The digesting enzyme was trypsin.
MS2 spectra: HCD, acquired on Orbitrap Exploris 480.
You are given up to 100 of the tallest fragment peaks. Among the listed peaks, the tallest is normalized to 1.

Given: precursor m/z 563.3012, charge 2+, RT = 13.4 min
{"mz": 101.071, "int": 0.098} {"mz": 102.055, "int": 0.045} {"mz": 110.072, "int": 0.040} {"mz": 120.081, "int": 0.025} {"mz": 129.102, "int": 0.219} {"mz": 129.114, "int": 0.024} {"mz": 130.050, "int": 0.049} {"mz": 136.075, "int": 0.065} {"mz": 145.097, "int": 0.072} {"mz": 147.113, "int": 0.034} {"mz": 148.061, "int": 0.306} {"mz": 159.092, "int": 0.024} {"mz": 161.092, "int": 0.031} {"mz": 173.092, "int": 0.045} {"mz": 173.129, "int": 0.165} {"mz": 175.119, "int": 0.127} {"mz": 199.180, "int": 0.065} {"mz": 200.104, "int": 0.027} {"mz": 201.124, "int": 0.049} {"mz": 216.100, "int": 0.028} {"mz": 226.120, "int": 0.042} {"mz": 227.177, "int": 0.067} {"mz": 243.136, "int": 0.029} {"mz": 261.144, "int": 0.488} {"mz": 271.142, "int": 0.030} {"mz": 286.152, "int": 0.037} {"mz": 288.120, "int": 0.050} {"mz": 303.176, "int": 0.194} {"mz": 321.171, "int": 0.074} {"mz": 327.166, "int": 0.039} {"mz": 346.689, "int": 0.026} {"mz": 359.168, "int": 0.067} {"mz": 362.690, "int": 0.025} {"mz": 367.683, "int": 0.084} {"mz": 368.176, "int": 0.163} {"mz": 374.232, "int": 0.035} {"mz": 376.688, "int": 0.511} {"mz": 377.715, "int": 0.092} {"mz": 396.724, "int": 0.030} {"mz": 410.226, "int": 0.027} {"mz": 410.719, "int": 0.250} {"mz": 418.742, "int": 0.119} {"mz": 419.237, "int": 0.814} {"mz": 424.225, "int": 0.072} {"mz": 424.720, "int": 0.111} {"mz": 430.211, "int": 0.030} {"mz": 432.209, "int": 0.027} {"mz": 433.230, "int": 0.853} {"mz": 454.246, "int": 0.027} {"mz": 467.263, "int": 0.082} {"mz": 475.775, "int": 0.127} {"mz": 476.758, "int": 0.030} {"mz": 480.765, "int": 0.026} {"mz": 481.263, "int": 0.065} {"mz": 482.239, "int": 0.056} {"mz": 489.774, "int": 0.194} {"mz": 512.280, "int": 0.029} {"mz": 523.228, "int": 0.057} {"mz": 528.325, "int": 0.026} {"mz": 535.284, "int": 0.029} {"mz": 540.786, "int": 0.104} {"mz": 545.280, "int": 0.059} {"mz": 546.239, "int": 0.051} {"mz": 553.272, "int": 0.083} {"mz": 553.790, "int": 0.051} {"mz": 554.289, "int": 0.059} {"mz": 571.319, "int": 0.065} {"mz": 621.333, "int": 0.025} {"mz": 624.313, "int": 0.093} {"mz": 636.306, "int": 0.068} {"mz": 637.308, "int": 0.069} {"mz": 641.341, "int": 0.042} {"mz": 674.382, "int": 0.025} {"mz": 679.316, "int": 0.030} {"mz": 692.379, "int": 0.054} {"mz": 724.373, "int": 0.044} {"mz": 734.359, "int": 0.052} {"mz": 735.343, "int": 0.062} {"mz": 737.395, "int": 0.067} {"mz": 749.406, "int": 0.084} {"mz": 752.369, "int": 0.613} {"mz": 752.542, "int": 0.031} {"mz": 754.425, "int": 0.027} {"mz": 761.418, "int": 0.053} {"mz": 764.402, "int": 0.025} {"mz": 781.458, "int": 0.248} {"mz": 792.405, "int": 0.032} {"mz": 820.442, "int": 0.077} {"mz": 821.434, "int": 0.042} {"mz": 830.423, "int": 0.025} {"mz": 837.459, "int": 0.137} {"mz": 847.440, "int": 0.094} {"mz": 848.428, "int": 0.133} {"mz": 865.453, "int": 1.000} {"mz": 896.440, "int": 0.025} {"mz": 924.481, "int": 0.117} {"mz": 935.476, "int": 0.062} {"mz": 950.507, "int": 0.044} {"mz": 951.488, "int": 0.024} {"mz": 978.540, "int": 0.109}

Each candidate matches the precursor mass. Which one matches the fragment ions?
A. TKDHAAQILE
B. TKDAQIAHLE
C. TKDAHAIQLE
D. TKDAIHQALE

The answer is A, TKDHAAQILE.

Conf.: 99%
Peak identities: 101.071 (immonium Q), 102.055 (immonium E), 110.072 (immonium H), 130.050 (y1-H2O), 148.061 (y1), 199.180 (int IL-CO), 200.104 (int AQ), 227.177 (int IL), 243.136 (y2-H2O), 261.144 (y2), 271.142 (int AAQ), 327.166 (b3-H2O), 367.683 (b7-H2O++), 368.176 (b7-NH3++), 374.232 (y3), 376.688 (b7++), 424.225 (b8-H2O++), 424.720 (b8-NH3++), 433.230 (b8++), 480.765 (b9-H2O++), 481.263 (b9-NH3++), 482.239 (b4), 489.774 (b9++), 553.272 (b5), 554.289 (precursor-H2O++), 624.313 (b6), 724.373 (a7), 734.359 (b7-H2O), 735.343 (b7-NH3), 752.369 (b7), 764.402 (y7-NH3), 837.459 (a8), 847.440 (b8-H2O), 848.428 (b8-NH3), 865.453 (b8), 896.440 (y8), 978.540 (b9)